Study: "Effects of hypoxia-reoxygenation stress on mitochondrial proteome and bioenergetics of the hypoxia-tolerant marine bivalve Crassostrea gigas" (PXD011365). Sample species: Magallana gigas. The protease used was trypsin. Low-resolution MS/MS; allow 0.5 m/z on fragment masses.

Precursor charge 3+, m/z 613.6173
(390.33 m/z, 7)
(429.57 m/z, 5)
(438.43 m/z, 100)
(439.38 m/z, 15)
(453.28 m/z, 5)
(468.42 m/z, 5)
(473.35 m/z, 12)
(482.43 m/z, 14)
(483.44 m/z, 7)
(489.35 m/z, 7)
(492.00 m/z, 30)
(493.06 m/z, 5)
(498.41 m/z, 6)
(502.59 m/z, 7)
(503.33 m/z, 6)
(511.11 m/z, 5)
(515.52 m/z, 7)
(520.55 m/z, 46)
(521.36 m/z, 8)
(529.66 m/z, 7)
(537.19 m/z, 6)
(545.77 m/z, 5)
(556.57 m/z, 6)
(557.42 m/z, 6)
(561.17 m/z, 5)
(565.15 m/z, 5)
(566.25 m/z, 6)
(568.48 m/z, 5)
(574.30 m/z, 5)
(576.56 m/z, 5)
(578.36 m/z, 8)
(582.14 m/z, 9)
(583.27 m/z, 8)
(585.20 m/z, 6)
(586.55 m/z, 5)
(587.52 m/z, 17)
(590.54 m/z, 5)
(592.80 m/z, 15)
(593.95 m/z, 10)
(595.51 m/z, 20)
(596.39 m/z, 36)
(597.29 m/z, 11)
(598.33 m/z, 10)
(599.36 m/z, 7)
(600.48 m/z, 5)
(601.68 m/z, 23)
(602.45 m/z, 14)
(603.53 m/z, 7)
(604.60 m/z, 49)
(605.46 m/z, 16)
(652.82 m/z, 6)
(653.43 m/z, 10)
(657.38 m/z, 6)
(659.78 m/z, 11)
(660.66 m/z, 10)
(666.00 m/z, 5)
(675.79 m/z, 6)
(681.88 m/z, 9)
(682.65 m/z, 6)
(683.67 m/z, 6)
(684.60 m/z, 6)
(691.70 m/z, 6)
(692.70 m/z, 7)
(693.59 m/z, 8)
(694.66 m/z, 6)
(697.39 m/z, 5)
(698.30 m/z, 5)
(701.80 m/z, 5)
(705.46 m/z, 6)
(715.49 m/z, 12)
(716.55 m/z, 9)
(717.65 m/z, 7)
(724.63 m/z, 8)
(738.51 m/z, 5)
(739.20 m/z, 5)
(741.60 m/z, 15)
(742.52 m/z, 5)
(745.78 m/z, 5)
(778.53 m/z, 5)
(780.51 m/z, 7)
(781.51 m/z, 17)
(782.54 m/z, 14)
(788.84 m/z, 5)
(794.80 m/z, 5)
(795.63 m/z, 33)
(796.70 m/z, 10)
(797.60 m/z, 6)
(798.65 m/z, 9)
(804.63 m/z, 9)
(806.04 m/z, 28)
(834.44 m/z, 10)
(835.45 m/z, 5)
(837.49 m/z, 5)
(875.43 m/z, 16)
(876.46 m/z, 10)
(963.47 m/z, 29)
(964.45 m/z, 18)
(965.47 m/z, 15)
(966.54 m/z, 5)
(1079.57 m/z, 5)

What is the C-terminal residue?
Arginine (R).

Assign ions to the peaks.
- y3, 453.28
- b4 or b8^2, 473.35
- y5, 653.43
- y12^2, 741.60
- y6, 781.51
- y13^2, 806.04

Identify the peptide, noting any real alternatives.
DLEDENKTLQAEYDR (prob. 0.99)

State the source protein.
Dystrophin (A0A8W8JFQ6), residues 3580 to 3594 (other genes whose proteins hold it: 2).

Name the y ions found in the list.
y3, y5, y6, y12 and y13.

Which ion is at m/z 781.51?
The ion y6 gives the peak at m/z 781.51; it corresponds to the last 6 residues (QAEYDR), charge 1+.

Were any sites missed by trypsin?
1, C-terminal to K7.